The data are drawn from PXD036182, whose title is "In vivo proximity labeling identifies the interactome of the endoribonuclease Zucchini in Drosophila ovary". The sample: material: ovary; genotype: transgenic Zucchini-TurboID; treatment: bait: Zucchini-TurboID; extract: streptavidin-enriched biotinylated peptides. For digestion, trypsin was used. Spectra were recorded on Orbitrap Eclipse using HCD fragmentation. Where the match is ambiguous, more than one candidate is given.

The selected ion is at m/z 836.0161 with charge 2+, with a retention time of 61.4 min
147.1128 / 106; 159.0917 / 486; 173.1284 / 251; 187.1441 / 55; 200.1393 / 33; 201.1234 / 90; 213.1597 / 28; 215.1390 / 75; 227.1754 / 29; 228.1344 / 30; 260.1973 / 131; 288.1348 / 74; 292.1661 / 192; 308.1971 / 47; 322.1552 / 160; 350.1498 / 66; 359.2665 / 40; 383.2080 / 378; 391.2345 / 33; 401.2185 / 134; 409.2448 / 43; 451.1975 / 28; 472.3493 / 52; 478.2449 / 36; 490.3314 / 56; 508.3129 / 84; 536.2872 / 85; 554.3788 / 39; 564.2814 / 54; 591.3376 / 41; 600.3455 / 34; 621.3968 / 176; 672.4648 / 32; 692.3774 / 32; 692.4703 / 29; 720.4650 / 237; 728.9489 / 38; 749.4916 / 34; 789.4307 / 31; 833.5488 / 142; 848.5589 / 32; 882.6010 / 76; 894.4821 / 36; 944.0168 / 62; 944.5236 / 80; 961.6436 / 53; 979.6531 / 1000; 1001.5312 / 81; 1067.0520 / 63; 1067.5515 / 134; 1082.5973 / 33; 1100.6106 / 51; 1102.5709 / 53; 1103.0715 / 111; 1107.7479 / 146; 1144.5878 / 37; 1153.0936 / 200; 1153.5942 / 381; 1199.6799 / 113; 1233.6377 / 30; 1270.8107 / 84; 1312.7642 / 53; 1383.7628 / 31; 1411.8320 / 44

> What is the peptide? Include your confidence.
LTWYKPPLTVLVIK
Match probability: 0.99

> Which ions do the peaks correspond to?
147.1128 y1 +K, 260.1973 y2 +I, 359.2665 y3 +V, 472.3493 y4 +L, 672.4648 y6 +TV, 882.6010 y8 +PL, 979.6531 y9 +P, 490.3314 y9++, 1107.7479 y10 +K, 554.3788 y10++, 1270.8107 y11 +Y, 728.9489 y12++ +W, 215.1390 b2 +LT, 401.2185 b3 +W, 564.2814 b4 +Y, 692.3774 b5 +K, 789.4307 b6 +P, 1100.6106 b9 +PLT, 1199.6799 b10 +V, 600.3455 b10++, 1312.7642 b11 +L, 1411.8320 b12 +V, 961.6436 y9-H2O, 383.2080 b3-H2O, 1082.5973 b9-H2O, 591.3376 b10-H2O++, 187.1441 a2, 536.2872 a4, 173.1284 internal TV-CO, 201.1234 internal TV, 213.1597 internal VL, 288.1348 internal TW, 292.1661 internal YK, 308.1971 internal PPL, 322.1552 internal WY-CO, 350.1498 internal WY, 409.2448 internal PPLT, 451.1975 internal TWY, 478.2449 internal WYK, 508.3129 internal PPLTV, 621.3968 internal PPLTVL, 159.0917 W immonium